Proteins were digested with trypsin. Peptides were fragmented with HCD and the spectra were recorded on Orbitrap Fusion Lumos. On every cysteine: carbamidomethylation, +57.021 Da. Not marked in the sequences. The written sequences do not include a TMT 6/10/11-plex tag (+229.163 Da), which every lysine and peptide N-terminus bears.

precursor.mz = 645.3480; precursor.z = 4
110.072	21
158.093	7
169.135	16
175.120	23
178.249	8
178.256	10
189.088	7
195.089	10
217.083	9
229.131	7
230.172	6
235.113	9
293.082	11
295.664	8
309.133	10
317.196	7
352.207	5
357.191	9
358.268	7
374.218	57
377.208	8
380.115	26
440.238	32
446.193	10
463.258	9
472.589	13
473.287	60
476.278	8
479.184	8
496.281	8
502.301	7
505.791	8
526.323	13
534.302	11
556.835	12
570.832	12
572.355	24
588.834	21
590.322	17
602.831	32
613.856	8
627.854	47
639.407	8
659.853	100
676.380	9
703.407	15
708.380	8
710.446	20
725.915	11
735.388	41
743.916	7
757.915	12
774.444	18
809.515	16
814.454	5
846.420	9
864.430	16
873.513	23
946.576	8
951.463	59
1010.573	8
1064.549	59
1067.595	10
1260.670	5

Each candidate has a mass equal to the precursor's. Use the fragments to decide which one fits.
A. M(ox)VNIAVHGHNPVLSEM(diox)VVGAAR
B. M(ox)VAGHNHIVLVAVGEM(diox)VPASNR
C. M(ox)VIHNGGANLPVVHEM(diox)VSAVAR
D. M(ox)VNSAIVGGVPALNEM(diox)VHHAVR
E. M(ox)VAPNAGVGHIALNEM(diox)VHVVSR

Choice A, M(ox)VNIAVHGHNPVLSEM(diox)VVGAAR. b and y ions matched in the spectrum: 27 for A, 4 for B, 4 for C, 4 for D and 4 for E.

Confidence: 90%
Peak labels: 659.853 (b10^2+), 473.287 (y5), 1064.549 (y10), 951.463 (y9), 374.218 (y4), 735.388 (y7), 440.238 (b10^3+), 602.831 (b9^2+), 380.115 (internal-SEM(diox)), 572.355 (y6), 175.120 (y1), 873.513 (b6), 110.072 (imm. H), 710.446 (b5-CH4SO), 774.444 (b5), 590.322 (b3), 864.430 (y8), 809.515 (b6-CH4SO), 703.407 (b4), 472.589 (b11^3+), 526.323 (b3-CH4SO), 757.915 (b12^2+), 534.302 (b8^2+), 293.082 (internal-EM(diox)), 309.133 (internal-GHN), 195.089 (internal-HG), 446.193 (internal-HGHN), 1067.595 (b8), 217.083 (internal-SE), 357.191 (y4-NH3), 846.420 (y8-H2O), 479.184 (internal-SEM(diox)V), 708.380 (b11^2+), 1010.573 (b7), 639.407 (b4-CH4SO), 946.576 (b7-CH4SO), 505.791 (b7^2+), 377.208 (b1), 476.278 (b2), 229.131 (y2-NH3), 189.088 (internal-SE-CO), 158.093 (y1-NH3), 317.196 (y3), 230.172 (cleaved tag), 814.454 (b13^2+), 1260.670 (y12)